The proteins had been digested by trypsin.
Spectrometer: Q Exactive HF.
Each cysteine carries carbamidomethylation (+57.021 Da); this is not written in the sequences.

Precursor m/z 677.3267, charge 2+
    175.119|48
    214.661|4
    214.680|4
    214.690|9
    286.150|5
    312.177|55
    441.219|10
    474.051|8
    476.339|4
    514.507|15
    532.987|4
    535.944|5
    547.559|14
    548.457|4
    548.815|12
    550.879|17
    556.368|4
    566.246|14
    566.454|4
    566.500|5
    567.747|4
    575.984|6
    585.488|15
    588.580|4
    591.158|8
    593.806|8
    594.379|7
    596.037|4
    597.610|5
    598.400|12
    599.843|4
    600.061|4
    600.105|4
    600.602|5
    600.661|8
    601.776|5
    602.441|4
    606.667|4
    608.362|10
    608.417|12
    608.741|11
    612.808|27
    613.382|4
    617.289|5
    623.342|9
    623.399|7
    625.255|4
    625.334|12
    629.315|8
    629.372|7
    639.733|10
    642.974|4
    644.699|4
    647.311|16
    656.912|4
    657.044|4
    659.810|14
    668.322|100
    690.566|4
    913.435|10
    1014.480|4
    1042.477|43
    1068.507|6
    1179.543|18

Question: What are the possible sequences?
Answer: EREQQIEEHR (secure)

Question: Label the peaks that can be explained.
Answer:
175.119	y1
286.150	b2
312.177	y2
441.219	y3
612.808	y9(2+)
668.322	precursor-18(2+)
913.435	b7
1014.480	a8
1042.477	b8
1068.507	y8
1179.543	b9